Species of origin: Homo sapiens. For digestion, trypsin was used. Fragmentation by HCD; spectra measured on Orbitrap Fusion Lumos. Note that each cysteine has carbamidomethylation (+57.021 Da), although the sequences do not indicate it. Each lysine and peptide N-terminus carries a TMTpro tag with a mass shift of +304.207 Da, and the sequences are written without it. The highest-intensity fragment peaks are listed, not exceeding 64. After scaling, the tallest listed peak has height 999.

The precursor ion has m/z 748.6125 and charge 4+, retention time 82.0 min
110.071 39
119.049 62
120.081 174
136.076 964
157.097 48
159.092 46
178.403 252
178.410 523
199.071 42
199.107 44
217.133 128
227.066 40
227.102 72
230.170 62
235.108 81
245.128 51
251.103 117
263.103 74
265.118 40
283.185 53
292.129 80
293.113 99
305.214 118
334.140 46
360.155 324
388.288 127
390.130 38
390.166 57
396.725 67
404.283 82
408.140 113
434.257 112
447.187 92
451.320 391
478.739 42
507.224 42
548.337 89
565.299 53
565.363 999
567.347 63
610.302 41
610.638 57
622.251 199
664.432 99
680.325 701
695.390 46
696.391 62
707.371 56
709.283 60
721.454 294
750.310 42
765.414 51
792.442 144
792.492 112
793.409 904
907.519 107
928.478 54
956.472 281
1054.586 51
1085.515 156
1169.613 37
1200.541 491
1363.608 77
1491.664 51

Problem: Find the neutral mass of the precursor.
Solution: By the relation M = (m/z − 1.00728) × 4, M is 2990.421 Da.

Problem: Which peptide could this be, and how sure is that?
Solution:
1) EMDLYEDYQSPFDFDAGVNK (prob. 99%)

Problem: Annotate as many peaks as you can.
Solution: imm(F) 120.081, imm(Y) 136.076, internal-GV 157.097, internal-PF-28 217.133, internal-FD-28 235.108, internal-PF 245.128, internal-FD 263.103, internal-YE-28 265.118, y2^2+ 283.185, internal-YQ 292.129, internal-YE 293.113, intact tag 305.214, internal-FDA 334.140, internal-PFD 360.155, internal-YED-18 390.130, internal-YED 408.140, b1 434.257, internal-SPFD 447.187, y1 451.320, internal-PFDF 507.224, y2-17 548.337, b2 565.299, y2 565.363, internal-PFDFD 622.251, y3 664.432, b3 680.325, y10^2+ 707.371, y4 721.454, a4 765.414, y5 792.492, b4 793.409, y6 907.519, a5 928.478, b5 956.472, y7 1054.586, b6 1085.515, y8 1169.613, b7 1200.541, b8 1363.608, b9 1491.664

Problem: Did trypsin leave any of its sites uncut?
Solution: No missed cleavages.

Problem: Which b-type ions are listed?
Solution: b1, b2, b3, b4, b5, b6, b7, b8 and b9.

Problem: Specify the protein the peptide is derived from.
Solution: Tumor protein D52 (TPD52, P55327), residues 5 to 24.